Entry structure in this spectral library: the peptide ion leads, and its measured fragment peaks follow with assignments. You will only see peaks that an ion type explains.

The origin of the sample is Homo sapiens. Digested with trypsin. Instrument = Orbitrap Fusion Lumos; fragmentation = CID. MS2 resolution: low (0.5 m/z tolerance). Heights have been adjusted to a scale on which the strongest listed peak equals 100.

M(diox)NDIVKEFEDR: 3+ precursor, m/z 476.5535
175.11 [21] [y1]
261.08 [36] [b2-17]
278.10 [63] [b2]
290.19 [42] [y2]
376.09 [20] [b3-17]
393.07 [63] [b3]
394.14 [17] [b3 isotope]
412.32 [32] [y6^2+]
419.21 [100] [y3]
420.16 [22] [y3 isotope]
461.61 [43] [y7^2+]
506.13 [39] [b4]
518.36 [19] [y8^2+]
566.34 [67] [y4]
567.32 [22] [y4 isotope]
575.83 [33] [y9^2+]
605.35 [26] [b5]
695.28 [35] [y5]
696.38 [12] [y5 isotope]
862.39 [16] [b7]
Conf.: highly likely, 90%

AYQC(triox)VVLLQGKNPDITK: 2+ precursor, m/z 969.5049
363.17 [18] [b3]
497.10 [11] [b4-17]
573.36 [22] [y5]
585.30 [32] [a5]
613.22 [60] [b5]
670.43 [12] [y6-17]
687.37 [20] [y6]
712.28 [26] [b6]
872.48 [76] [y8]
1000.60 [21] [y9]
1113.65 [60] [y10]
1226.72 [100] [y11]
1227.67 [54] [y11 isotope]
1325.81 [45] [y12]
1326.88 [23] [y12 isotope]
1365.74 [12] [b12]
1366.68 [13] [b12 isotope]
1690.76 [16] [b15]
Conf.: highly likely, 90%

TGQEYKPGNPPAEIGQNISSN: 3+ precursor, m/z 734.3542
220.19 [13] [y2]
269.12 [13] [b3-18]
307.18 [45] [y3]
416.29 [11] [b4]
488.17 [11] [b9^2+]
534.29 [39] [y5]
579.28 [32] [b5]
580.39 [15] [b5 isotope]
685.44 [9] [b13^2+]
707.33 [79] [b6]
708.39 [20] [b6 isotope]
719.41 [91] [y7]
776.42 [22] [a7]
832.45 [20] [y8]
891.57 [10] [b17^2+]
948.13 [34] [b18^2+]
961.55 [16] [y9]
975.49 [35] [b9]
976.52 [21] [b9 isotope]
991.78 [14] [b19^2+]
1226.68 [100] [y12]
1227.67 [39] [y12 isotope]
Conf.: almost certain, 99%